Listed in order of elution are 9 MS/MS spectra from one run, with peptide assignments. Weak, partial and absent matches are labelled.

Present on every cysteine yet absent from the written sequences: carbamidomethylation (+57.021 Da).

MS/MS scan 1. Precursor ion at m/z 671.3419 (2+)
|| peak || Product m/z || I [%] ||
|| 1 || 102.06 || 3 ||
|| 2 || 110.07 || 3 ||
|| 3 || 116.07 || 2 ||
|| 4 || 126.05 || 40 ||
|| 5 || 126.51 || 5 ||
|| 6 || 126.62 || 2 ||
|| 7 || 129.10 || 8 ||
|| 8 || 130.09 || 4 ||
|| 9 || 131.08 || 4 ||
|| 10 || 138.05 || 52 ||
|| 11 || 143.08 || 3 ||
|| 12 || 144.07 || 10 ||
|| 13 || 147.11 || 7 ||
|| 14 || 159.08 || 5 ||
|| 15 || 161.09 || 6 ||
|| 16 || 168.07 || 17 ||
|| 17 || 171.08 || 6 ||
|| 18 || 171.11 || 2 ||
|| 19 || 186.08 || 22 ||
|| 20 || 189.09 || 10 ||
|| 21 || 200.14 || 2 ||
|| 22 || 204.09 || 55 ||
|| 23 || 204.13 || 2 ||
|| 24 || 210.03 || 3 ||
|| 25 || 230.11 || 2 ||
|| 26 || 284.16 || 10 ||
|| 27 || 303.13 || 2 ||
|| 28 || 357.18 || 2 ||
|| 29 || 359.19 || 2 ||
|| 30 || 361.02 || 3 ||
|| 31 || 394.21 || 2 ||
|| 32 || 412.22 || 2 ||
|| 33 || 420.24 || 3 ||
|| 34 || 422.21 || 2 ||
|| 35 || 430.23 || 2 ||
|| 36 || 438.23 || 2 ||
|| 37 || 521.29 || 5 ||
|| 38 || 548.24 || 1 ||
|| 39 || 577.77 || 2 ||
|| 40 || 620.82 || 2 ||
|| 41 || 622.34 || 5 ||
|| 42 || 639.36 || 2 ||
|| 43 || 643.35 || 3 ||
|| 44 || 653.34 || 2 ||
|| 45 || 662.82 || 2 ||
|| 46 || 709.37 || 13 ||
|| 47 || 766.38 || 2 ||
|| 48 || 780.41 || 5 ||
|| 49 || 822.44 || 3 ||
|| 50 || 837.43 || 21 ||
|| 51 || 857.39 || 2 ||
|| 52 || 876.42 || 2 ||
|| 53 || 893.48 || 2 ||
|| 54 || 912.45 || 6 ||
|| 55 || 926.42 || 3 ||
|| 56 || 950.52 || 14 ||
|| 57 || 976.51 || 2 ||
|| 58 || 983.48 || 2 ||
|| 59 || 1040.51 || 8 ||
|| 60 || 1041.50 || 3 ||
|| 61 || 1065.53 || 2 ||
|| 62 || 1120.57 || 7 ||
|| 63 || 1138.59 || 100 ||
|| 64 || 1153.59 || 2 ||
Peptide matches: {"STLGASTTSSVK, carrying O-linked sugar of composition HexNAc1 (+203.079 Da) at an undetermined site": "90%"}
Matched peaks: 147.11 is y1; 420.24 is y4; 521.29 is y5; 622.34 is y6; 709.37 is y7; 780.41 is y8; 837.43 is y9; 950.52 is y10; 189.09 is b2; 359.19 is b4; 430.23 is b5; 129.10 is y1-H2O; 130.09 is y1-NH3; 171.08 is b2-H2O; 284.16 is b3-H2O; 412.22 is b5-H2O; 161.09 is a2; 138.05 is HexNAc fragment; 144.07 is HexNAc fragment; 168.07 is HexNAc-2H2O; 186.08 is HexNAc-H2O; 204.09 is HexNAc; 1138.59 is Y0; 131.08 is int. AS-CO; 159.08 is int. AS; 171.11 is int. LG

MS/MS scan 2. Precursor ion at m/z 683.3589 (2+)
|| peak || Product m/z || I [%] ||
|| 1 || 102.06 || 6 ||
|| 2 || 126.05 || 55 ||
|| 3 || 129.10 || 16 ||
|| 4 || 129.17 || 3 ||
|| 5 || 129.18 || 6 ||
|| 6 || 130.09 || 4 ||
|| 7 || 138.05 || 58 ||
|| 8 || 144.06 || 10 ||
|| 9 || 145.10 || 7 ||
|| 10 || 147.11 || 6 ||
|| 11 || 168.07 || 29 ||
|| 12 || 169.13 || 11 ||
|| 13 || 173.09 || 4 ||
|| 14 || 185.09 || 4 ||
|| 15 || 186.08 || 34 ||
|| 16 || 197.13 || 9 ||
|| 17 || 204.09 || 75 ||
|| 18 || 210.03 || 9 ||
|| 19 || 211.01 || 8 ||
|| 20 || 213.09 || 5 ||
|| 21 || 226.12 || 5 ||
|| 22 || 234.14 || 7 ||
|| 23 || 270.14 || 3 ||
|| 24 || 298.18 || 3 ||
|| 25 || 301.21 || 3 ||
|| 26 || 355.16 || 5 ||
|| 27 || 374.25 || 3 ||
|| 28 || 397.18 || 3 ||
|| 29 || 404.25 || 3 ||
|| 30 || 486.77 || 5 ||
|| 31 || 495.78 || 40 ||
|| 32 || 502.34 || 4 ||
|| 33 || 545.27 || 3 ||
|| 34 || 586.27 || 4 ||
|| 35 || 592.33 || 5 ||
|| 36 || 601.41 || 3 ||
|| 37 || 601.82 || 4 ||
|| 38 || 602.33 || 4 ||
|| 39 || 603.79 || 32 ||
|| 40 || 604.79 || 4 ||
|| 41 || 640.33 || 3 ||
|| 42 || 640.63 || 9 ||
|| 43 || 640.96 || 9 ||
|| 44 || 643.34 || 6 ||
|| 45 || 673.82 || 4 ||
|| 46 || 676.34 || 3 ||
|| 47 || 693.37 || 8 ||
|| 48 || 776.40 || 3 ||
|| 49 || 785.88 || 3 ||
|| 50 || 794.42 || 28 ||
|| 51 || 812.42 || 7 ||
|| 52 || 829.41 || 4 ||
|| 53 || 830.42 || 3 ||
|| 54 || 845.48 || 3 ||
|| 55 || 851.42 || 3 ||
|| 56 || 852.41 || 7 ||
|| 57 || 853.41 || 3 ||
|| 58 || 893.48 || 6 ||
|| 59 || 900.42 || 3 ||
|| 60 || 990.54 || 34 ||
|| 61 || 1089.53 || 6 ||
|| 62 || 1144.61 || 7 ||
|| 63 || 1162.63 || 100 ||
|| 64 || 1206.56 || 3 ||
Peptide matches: {"TAPVTTTSAVSK and O-linked sugar of composition HexNAc1 (+203.079 Da), position not fixed by the fragments": "90%"}
Matched peaks: 147.11 is y1; 234.14 is y2; 404.25 is y4; 592.33 is y6; 693.37 is y7; 794.42 is y8; 990.54 is y10; 495.78 is y10++; 173.09 is b2; 270.14 is b3; 830.42 is b9; 129.10 is y1-H2O; 130.09 is y1-NH3; 486.77 is y10-H2O++; 812.42 is b9-H2O; 145.10 is a2; 138.05 is HexNAc fragment; 144.06 is HexNAc fragment; 168.07 is HexNAc-2H2O; 186.08 is HexNAc-H2O; 204.09 is HexNAc; 1162.63 is Y0; 169.13 is int. PV-CO; 197.13 is int. PV; 298.18 is int. PVT

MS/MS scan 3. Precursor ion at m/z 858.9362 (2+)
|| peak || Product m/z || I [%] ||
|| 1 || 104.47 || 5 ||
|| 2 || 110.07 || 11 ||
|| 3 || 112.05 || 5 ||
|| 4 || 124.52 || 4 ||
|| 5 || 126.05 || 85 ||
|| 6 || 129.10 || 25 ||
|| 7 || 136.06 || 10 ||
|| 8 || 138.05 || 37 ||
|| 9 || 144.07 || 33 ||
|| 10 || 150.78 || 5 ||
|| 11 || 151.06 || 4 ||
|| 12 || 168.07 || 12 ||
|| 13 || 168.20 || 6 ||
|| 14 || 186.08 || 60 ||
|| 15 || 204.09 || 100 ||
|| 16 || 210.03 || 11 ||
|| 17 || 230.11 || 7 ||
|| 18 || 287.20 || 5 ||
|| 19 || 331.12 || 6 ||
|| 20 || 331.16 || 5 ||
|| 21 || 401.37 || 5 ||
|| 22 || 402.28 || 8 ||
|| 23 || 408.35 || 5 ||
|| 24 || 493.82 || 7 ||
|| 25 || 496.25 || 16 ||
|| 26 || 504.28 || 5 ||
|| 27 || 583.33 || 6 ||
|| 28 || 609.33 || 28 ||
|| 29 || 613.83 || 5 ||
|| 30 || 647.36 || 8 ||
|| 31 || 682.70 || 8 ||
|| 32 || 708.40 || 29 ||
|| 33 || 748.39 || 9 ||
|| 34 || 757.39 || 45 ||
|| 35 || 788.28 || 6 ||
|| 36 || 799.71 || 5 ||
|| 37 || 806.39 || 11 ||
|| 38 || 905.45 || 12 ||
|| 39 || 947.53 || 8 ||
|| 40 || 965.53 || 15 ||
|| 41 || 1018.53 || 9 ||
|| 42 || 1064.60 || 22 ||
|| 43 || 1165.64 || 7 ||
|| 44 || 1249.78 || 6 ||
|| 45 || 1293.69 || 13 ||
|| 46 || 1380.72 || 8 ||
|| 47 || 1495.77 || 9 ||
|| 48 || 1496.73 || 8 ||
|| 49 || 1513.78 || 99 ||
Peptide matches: {"VTSHAIVKEVTQSD + O-linked sugar of composition HexNAc1 (+203.079 Da) (site open)": "90%"}
Matched peaks: 806.39 is y7; 905.45 is y8; 1018.53 is y9; 613.83 is y11++; 496.25 is b5; 609.33 is b6; 708.40 is b7; 965.53 is b9; 1064.60 is b10; 1165.64 is b11; 583.33 is b11++; 1293.69 is b12; 647.36 is b12++; 331.12 is y3-H2O; 947.53 is b9-H2O; 138.05 is HexNAc fragment; 144.07 is HexNAc fragment; 168.07 is HexNAc-2H2O; 186.08 is HexNAc-H2O; 204.09 is HexNAc; 757.39 is Y0++; 1513.78 is Y0; 230.11 is int. TQ; 110.07 is H immonium

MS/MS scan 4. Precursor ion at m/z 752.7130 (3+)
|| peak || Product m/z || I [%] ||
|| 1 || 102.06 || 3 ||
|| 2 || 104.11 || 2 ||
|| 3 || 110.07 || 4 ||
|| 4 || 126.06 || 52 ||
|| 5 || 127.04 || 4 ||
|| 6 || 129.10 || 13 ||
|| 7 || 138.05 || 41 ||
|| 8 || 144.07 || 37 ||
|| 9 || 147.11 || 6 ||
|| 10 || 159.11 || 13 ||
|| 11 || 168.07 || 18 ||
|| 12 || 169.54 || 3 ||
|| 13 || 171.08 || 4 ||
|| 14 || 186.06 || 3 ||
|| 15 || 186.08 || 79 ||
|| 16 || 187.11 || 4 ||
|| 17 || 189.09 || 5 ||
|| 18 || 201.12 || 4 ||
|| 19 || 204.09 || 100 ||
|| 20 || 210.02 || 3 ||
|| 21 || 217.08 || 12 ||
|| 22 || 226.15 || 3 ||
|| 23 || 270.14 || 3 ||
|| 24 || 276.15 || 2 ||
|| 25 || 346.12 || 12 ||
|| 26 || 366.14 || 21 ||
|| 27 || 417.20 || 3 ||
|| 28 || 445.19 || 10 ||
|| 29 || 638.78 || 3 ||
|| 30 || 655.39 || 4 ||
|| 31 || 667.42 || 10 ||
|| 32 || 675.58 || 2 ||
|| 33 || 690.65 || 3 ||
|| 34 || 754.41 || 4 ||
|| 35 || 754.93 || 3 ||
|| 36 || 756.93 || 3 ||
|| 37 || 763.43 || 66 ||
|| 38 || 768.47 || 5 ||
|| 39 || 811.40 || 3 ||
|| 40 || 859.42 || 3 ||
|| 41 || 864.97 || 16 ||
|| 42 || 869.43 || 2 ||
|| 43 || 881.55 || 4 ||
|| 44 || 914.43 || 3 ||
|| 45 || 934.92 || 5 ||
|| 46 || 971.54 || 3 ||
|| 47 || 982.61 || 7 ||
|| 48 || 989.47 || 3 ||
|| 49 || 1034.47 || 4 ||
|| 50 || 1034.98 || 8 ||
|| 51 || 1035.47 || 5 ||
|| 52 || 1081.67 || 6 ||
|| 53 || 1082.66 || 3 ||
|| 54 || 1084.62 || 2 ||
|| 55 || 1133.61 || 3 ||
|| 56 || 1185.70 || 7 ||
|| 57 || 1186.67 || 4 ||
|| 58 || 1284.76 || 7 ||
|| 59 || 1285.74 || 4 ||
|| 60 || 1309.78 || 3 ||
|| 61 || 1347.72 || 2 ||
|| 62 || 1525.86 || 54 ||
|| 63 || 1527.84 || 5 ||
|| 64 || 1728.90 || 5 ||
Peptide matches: {"TDEVVTLTPRIGPK and O-linked sugar of composition HexNAc2Hex2 (+730.264 Da), position not fixed by the fragments": "90%"}
Matched peaks: 147.11 is y1; 667.42 is y6; 768.47 is y7; 881.55 is y8; 982.61 is y9; 1081.67 is y10; 1309.78 is y12; 655.39 is y12++; 217.08 is b2; 346.12 is b3; 445.19 is b4; 129.10 is y1-H2O; 226.15 is y2-H2O; 189.09 is a2; 417.20 is a4; 138.05 is HexNAc fragment; 144.07 is HexNAc fragment; 168.07 is HexNAc-2H2O; 186.08 is HexNAc-H2O; 204.09 is HexNAc; 366.14 is HexHexNAc; 763.43 is Y0++; 864.97 is Y1++; 1525.86 is Y0; 201.12 is int. VT; 102.06 is E immonium

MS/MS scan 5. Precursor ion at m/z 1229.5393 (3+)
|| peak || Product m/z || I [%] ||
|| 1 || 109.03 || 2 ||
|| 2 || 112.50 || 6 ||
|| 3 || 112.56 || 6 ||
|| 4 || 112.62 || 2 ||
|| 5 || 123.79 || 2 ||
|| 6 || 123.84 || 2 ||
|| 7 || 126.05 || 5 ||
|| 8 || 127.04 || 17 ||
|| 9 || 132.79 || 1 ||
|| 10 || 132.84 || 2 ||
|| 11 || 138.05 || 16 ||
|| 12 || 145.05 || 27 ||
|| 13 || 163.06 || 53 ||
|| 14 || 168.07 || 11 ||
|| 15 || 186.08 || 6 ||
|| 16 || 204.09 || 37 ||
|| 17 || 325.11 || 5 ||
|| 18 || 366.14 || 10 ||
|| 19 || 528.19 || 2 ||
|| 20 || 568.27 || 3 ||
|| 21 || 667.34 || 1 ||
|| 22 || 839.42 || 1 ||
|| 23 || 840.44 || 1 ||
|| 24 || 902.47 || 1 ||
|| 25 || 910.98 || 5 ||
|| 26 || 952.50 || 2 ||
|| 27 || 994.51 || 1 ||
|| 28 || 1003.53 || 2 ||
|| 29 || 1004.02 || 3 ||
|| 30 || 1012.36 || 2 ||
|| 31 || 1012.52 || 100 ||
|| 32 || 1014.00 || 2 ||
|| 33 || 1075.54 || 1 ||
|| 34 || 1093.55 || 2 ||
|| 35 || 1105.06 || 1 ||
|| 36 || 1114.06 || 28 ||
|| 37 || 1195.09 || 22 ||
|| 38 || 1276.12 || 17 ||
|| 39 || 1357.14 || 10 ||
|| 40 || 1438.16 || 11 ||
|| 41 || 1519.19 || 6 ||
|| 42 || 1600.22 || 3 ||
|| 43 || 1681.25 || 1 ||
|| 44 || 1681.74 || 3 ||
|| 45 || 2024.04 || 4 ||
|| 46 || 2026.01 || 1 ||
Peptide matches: unknown

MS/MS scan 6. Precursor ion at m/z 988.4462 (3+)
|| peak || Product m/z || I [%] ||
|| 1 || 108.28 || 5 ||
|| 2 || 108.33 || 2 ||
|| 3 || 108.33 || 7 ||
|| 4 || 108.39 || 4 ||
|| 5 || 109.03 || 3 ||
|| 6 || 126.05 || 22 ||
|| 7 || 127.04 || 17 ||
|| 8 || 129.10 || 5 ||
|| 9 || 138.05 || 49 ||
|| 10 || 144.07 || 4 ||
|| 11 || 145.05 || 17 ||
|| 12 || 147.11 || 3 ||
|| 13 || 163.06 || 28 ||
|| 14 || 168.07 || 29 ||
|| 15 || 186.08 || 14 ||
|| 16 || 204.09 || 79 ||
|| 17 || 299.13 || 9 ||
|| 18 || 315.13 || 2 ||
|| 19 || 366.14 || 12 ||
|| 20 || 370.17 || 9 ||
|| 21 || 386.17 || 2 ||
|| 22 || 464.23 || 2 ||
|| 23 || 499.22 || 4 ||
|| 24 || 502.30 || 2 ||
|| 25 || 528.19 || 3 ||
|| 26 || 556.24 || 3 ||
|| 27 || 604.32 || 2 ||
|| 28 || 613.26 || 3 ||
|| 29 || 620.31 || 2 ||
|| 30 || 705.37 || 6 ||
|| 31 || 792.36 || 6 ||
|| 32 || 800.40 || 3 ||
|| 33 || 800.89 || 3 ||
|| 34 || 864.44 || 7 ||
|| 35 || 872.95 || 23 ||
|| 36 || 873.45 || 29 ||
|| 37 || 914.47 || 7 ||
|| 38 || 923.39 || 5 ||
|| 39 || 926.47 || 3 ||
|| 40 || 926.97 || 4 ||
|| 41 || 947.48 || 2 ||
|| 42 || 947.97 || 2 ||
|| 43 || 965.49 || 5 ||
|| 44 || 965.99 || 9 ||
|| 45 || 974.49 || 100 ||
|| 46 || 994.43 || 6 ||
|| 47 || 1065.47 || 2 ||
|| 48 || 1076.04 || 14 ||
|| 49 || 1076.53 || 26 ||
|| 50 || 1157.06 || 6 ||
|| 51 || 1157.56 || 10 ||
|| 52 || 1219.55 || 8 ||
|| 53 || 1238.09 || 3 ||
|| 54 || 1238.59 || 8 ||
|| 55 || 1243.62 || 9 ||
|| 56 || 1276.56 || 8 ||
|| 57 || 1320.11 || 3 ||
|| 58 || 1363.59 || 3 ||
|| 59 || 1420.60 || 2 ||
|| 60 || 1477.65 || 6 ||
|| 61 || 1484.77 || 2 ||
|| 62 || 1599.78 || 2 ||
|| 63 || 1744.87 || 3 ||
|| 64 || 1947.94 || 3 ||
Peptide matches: {"FKGRDIYTFDGALN(HexNAc2Hex5)K with an M+2 precursor": "90%"}
Formula: C126H197N23O58 | Theoretical neutral mass: 2960.3173 Da | Order not fixed by the main ion series: F1-D5, I6-D10, G11-L13
Matched peaks: 147.11 is y1; 502.30 is y5; 604.32 is b5; 1243.62 is b10; 1484.77 is b13; 129.10 is y1-H2O; 1238.59 is y11-H2O; 620.31 is y11-NH3++; 138.05 is HexNAc fragment; 144.07 is HexNAc fragment; 168.07 is HexNAc-2H2O; 186.08 is HexNAc-H2O; 204.09 is HexNAc; 366.14 is HexHexNAc; 528.19 is Hex2HexNAc; 872.95 is Y0++; 974.49 is Y1++; 1076.04 is Y2++; 1157.06 is Y3++; 1238.09 is Y4++; 873.45 is Y0++ M+1; 1076.53 is Y2++ M+1; 1157.56 is Y3++ M+1

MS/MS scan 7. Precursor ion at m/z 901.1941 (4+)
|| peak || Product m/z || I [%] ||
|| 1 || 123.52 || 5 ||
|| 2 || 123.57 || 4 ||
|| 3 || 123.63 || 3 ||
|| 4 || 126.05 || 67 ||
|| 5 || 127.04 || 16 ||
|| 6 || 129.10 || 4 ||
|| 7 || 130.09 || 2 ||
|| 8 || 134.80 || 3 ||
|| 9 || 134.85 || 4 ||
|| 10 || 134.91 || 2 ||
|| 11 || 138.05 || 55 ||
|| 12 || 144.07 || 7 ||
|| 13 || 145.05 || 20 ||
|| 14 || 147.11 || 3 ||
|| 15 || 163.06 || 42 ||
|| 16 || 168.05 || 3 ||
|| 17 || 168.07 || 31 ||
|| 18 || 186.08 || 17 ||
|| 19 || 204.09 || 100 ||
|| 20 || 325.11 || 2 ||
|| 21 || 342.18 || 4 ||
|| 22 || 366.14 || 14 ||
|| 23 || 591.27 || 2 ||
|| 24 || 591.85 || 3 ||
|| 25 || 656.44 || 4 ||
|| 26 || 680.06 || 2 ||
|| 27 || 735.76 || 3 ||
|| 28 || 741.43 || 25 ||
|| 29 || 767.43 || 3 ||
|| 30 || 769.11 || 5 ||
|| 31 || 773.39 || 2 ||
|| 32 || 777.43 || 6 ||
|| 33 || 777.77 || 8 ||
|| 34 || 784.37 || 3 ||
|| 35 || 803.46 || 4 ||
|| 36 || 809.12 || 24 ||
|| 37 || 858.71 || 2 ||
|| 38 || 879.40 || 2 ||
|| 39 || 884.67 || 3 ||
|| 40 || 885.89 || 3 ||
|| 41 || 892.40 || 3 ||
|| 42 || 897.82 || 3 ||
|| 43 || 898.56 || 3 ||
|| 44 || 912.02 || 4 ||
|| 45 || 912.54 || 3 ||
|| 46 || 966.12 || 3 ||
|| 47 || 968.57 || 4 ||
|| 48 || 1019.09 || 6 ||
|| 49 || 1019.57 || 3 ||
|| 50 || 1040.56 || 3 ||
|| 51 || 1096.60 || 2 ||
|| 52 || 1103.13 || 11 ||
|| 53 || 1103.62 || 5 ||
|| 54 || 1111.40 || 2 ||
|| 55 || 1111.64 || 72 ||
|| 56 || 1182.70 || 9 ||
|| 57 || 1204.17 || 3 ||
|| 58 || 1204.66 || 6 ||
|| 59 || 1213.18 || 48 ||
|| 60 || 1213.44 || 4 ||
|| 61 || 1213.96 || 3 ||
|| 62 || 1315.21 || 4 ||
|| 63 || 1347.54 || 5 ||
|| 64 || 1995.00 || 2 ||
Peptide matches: {"N(HexNAc2Hex6)ATLAEQAKLPATEKPVLLSK with an M+1 precursor": "90%"}
Formula: C151H258N28O71 | Theoretical neutral mass: 3599.7439 Da | Order not fixed by the main ion series: N1-A2, A5-L10, P11-K15, P16-S20
Matched peaks: 147.11 is y1; 656.44 is y6; 1182.70 is y11; 591.85 is y11++; 912.02 is y17++; 968.57 is y18++; 1019.09 is y19++; 1040.56 is b10; 129.10 is y1-H2O; 130.09 is y1-NH3; 138.05 is HexNAc fragment; 144.07 is HexNAc fragment; 168.07 is HexNAc-2H2O; 186.08 is HexNAc-H2O; 204.09 is HexNAc; 366.14 is HexHexNAc; 741.43 is Y0+++; 809.12 is Y1+++; 1111.64 is Y0++; 1213.18 is Y1++

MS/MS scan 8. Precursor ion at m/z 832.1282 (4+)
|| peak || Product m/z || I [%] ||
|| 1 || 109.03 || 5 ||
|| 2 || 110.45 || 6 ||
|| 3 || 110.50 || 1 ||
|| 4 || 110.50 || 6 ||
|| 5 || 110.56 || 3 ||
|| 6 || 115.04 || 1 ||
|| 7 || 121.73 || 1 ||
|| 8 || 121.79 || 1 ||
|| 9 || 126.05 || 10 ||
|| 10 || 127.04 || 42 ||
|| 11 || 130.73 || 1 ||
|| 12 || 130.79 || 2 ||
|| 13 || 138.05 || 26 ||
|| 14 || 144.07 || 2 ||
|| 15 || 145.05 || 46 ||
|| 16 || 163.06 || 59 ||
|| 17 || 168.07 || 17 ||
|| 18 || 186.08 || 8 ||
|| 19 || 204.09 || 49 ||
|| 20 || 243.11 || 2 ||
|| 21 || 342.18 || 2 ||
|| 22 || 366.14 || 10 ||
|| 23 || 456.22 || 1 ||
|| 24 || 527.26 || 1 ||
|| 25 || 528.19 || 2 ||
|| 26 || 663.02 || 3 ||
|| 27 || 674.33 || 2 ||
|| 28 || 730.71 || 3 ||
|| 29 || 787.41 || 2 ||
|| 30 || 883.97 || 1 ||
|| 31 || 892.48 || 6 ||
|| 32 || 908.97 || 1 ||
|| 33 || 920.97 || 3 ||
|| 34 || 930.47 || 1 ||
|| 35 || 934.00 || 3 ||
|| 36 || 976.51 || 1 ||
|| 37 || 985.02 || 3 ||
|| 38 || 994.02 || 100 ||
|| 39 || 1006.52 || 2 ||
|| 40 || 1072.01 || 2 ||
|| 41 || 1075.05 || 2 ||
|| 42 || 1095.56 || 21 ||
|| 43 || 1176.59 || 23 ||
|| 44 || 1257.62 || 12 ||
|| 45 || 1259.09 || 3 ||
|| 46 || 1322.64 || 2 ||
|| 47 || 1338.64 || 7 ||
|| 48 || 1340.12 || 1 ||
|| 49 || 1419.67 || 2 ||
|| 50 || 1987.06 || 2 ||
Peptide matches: {"VAWLN(HexNAc2Hex7)RSGIIFAGHDK with an M+1 precursor": "90%"}
Formula: C140H222N26O66 | Theoretical neutral mass: 3323.4815 Da | Order not fixed by the main ion series: V1-I9, G13-K16
Matched peaks: 456.22 is y4; 527.26 is y5; 674.33 is y6; 787.41 is y7; 138.05 is HexNAc fragment; 144.07 is HexNAc fragment; 168.07 is HexNAc-2H2O; 186.08 is HexNAc-H2O; 204.09 is HexNAc; 366.14 is HexHexNAc; 528.19 is Hex2HexNAc; 663.02 is Y1+++; 730.71 is Y2+++; 892.48 is Y0++; 994.02 is Y1++; 1095.56 is Y2++; 1176.59 is Y3++; 1257.62 is Y4++; 1338.64 is Y5++; 1987.06 is Y1

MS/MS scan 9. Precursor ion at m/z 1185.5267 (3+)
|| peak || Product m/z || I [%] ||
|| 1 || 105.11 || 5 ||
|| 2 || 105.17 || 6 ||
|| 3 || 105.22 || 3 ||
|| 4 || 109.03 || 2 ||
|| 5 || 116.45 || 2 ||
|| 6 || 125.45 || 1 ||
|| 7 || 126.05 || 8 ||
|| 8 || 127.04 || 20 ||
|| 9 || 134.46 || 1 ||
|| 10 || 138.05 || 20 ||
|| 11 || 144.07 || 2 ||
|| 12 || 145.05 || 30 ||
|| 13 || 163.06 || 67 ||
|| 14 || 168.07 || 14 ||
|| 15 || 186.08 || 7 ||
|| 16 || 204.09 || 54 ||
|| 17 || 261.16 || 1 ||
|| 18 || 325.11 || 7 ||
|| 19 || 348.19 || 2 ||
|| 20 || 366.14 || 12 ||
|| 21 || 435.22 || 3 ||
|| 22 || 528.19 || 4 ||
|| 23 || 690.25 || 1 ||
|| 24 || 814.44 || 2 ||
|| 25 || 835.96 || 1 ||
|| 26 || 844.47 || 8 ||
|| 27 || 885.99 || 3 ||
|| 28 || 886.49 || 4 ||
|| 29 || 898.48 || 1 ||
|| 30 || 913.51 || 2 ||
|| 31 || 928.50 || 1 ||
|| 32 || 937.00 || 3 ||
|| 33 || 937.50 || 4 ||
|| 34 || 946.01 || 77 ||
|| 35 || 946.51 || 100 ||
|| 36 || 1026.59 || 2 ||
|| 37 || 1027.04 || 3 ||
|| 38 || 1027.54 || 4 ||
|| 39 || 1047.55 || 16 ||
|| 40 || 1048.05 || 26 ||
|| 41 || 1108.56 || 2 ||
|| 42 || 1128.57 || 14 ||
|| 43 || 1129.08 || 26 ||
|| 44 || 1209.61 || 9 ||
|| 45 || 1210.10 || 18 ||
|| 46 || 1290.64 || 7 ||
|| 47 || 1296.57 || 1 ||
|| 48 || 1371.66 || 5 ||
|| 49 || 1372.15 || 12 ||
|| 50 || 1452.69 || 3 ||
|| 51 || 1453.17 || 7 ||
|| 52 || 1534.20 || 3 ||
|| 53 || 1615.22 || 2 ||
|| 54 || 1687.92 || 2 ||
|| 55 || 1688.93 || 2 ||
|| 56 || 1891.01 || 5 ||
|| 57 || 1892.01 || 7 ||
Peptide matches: {"NTLRSLEVLN(HexNAc2Hex9)LSSNK with an M+2 precursor": "90%"}
Formula: C141H242N24O80 | Theoretical neutral mass: 3551.5606 Da | Order not fixed by the main ion series: N1-E7, N10-L11, N14-K15
Matched peaks: 261.16 is y2; 348.19 is y3; 435.22 is y4; 814.44 is b7; 913.51 is b8; 1026.59 is b9; 138.05 is HexNAc fragment; 144.07 is HexNAc fragment; 168.07 is HexNAc-2H2O; 186.08 is HexNAc-H2O; 204.09 is HexNAc; 366.14 is HexHexNAc; 528.19 is Hex2HexNAc; 844.47 is Y0++; 946.01 is Y1++; 1047.55 is Y2++; 1128.57 is Y3++; 1209.61 is Y4++; 1290.64 is Y5++; 1687.92 is Y0; 1891.01 is Y1; 946.51 is Y1++ M+1; 1048.05 is Y2++ M+1; 1129.08 is Y3++ M+1; 1210.10 is Y4++ M+1; 1688.93 is Y0 M+1; 1892.01 is Y1 M+1

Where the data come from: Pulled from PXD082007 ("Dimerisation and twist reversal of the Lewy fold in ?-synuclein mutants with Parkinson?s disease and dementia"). Species: Homo sapiens. Sarkosyl-insoluble pellets dissolved in hexafluoroisopropanol, dried, reduced/alkylated in urea, digested with Lys-C then trypsin, desalted on C18/Poros R3 stage tips; label-free LC-MS/MS on Q Exactive Plus Orbitrap. Conditions of this sample: material: brain; extract: sarkosyl-insoluble fraction; clinical group: Parkinson's disease; method: label-free LC-MS/MS, Q Exactive Plus. Peptides were produced with trypsin as the protease. The fragments were produced by HCD.